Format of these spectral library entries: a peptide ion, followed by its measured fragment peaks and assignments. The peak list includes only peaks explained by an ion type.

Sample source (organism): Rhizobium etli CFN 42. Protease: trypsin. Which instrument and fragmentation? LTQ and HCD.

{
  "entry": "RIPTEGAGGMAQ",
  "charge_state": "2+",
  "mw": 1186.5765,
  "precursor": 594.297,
  "data": [[130.051, 35, "y1-NH3"], [147.077, 91, "y1"], [201.088, 18, "y2-NH3"], [218.114, 63, "y2"], [242.199, 8, "a2"], [270.193, 20, "b2"], [317.129, 6, "internal AGGM"], [349.155, 6, "y3"], [391.713, 6, "b8^2+"], [420.223, 17, "b9^2+"], [597.338, 10, "b5"], [697.405, 7, "a7"], [725.398, 15, "b7"], [782.419, 10, "b8"], [839.440, 80, "b9"], [918.401, 14, "y10"], [942.485, 41, "a10"], [970.480, 96, "b10"], [1013.525, 53, "a11"], [1041.518, 100, "b11"]]
}
Conf.: near certain

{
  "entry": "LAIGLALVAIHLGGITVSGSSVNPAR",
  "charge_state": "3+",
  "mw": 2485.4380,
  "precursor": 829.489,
  "data": [[110.072, 13, "Imm-H"], [157.134, 22, "a2"], [175.120, 28, "y1"], [185.129, 35, "b2"], [201.124, 11, "internal TV"], [242.151, 17, "internal AIG"], [284.198, 17, "internal IGL"], [298.214, 11, "b3"], [327.241, 13, "a4"], [341.220, 14, "internal LGGI"], [343.212, 13, "y3"], [355.236, 48, "b4"], [440.325, 16, "a5"], [457.254, 15, "y4"], [468.320, 17, "b5"], [511.364, 9, "a6"], [539.357, 25, "b6"], [556.323, 11, "y5"], [643.356, 13, "y6"], [730.386, 16, "y7"], [776.420, 27, "y16^2+"], [787.408, 48, "y8"], [868.481, 16, "y18^2+"], [874.442, 100, "y9"], [918.016, 27, "y19^2+"], [973.511, 29, "y10"], [974.560, 29, "y20^2+"], [1010.076, 45, "y21^2+"], [1066.620, 14, "y22^2+"], [1074.559, 49, "y11"], [1095.133, 41, "y23^2+"], [1244.665, 16, "y13"], [1299.820, 9, "b14"], [1301.687, 63, "y14"], [1414.767, 27, "y15"], [1551.831, 20, "y16"]]
}
Conf.: near certain

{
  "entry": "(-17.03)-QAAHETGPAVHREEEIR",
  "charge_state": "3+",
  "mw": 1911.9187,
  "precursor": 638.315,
  "data": [[110.072, 22, "Imm-H"], [175.120, 32, "y1"], [267.109, 6, "internal HE"], [288.204, 68, "y2"], [363.179, 42, "a4"], [391.174, 51, "b4"], [484.751, 4, "y7^2+"], [553.948, 41, "y14^3+"], [577.627, 9, "y15^3+"], [618.327, 9, "y10^2+"], [618.834, 11, "y10^2+ iso1"], [621.263, 11, "b6"], [632.313, 30, "precursor-H2O^3+"], [632.644, 48, "precursor-NH3^3+"], [646.842, 42, "y11^2+"], [678.288, 4, "b7"], [688.859, 4, "y12-NH3^2+"], [697.365, 89, "y12^2+"], [752.879, 14, "y13-H2O^2+"], [761.887, 100, "y13^2+"], [813.372, 50, "b15^2+"], [830.418, 9, "y14^2+"]]
}
Conf.: near certain

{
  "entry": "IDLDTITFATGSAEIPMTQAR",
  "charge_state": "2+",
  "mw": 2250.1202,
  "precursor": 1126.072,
  "data": [[175.120, 10, "y1"], [215.140, 5, "internal TI"], [217.083, 4, "internal DT"], [229.119, 9, "b2"], [246.157, 6, "y2"], [312.157, 12, "internal LDT-H2O"], [330.168, 8, "internal LDT"], [342.204, 3, "b3"], [344.148, 4, "internal DLD"], [374.217, 4, "y3"], [443.253, 4, "internal LDTI"], [445.195, 10, "internal DLDT"], [457.232, 7, "b4"], [475.265, 5, "y4"], [540.269, 20, "b5-H2O"], [558.280, 14, "b5"], [653.354, 6, "b6-H2O"], [671.363, 5, "b6"], [686.332, 8, "y6-NH3"], [703.359, 100, "y6"], [754.403, 4, "b7-H2O"], [772.418, 3, "b7"], [816.444, 24, "y7"], [901.471, 4, "b8-H2O"], [945.487, 18, "y8"], [1016.524, 21, "y9"], [1103.556, 18, "y10"], [1160.578, 56, "y11"], [1217.603, 3, "b12-H2O"], [1243.617, 4, "y12-H2O"], [1261.626, 63, "y12"], [1314.656, 5, "y13-H2O"], [1332.664, 66, "y13"], [1461.710, 3, "y14-H2O"], [1479.733, 33, "y14"], [1562.772, 5, "y15-H2O"], [1580.781, 52, "y15"], [1693.864, 7, "y16"]]
}
Conf.: near certain

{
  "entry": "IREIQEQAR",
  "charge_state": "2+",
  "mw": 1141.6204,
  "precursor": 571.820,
  "data": [[112.088, 8, "Imm-R-NH3"], [158.093, 16, "y1-NH3"], [175.120, 85, "y1"], [229.131, 18, "y2-NH3"], [246.158, 11, "y2"], [253.167, 50, "b2-NH3"], [270.194, 22, "b2"], [374.216, 37, "y3"], [382.210, 21, "b3-NH3"], [385.218, 8, "b6^2+"], [399.237, 14, "b3"], [484.764, 7, "b8^2+"], [495.295, 4, "b4-NH3"], [503.261, 14, "y4"], [506.763, 14, "y8-NH3^2+"], [512.322, 12, "b4"], [515.280, 12, "y8^2+"], [562.821, 16, "precursor-H2O^2+"], [563.309, 52, "precursor-NH3^2+"], [631.320, 27, "y5"], [640.383, 26, "b5"], [741.427, 14, "a6"], [744.405, 35, "y6"], [769.424, 51, "b6"], [855.434, 9, "y7-H2O"], [873.446, 100, "y7"], [897.484, 27, "b7"], [940.527, 28, "a8"], [968.520, 38, "b8"], [1012.522, 29, "y8-NH3"]]
}
Conf.: near certain